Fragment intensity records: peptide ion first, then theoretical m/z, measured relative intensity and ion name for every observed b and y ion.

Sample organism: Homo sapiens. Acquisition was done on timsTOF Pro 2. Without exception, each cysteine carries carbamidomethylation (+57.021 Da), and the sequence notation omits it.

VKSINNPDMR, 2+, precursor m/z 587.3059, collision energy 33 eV
[
306.159=70.8 = y2+
518.239=51.3 = y4+
632.282=32.7 = y5+
656.373=89.4 = b6+
746.325=19.5 = y6+
753.425=17.7 = b7+
859.409=26.5 = y7+
868.452=9.7 = b8+
946.441=100.0 = y8+
1074.536=42.5 = y9+
]

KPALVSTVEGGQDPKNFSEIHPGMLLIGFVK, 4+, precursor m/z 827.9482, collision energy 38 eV
[
226.155=12.8 = b2+
282.181=30.9 = y5++
297.192=45.8 = b3+
393.250=28.7 = y3+
410.276=23.4 = b4+
450.271=53.2 = y4+
509.345=40.4 = b5+
537.823=100.0 = y10++
563.355=35.1 = y5+
596.377=10.6 = b6+
606.352=22.3 = y11++
662.894=53.2 = y12++
676.439=11.7 = y6+
697.424=48.9 = b7+
727.415=86.2 = y13++
789.523=26.6 = y7+
796.493=43.6 = b8+
844.466=11.7 = y15++
901.487=46.8 = y16++
920.564=30.9 = y8+
925.535=46.8 = b9+
965.535=84.0 = y17++
977.585=25.5 = y9+
993.002=24.5 = b19++
1014.061=28.7 = y18++
1039.578=27.7 = b11+
1049.544=56.4 = b20++
1071.574=43.6 = y19++
1074.638=42.6 = y10+
1118.074=22.3 = b21++
1282.664=26.6 = b13+
1400.721=12.8 = y26++
1450.255=24.5 = y27++
]

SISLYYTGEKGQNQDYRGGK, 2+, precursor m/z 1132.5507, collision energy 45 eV
[
401.239=68.5 = b4+
580.320=64.8 = y5+
727.366=20.4 = b6+
1122.529=100.0 = y10+
1537.735=20.4 = y14+
]

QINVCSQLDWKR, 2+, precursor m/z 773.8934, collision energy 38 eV
[
303.214=55.7 = y2+
356.193=68.6 = b3+
455.261=17.1 = b4+
489.293=100.0 = y3+
615.292=48.6 = b5+
845.463=75.7 = y6+
932.495=64.3 = y7+
1092.526=31.4 = y8+
1191.594=14.3 = y9+
1305.637=32.9 = y10+
]

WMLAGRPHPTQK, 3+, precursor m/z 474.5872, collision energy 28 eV
[
275.171=57.0 = y2+
318.127=75.6 = b2+
376.219=100.0 = y3+
406.715=26.7 = b7++
432.246=25.6 = y7++
473.272=72.1 = y4+
475.245=11.6 = b8++
496.275=32.6 = y9++
502.248=54.6 = b4+
552.817=55.8 = y10++
559.270=37.2 = b5+
610.331=11.6 = y5+
618.338=75.6 = y11++
707.383=26.7 = y6+
991.543=48.8 = y9+
]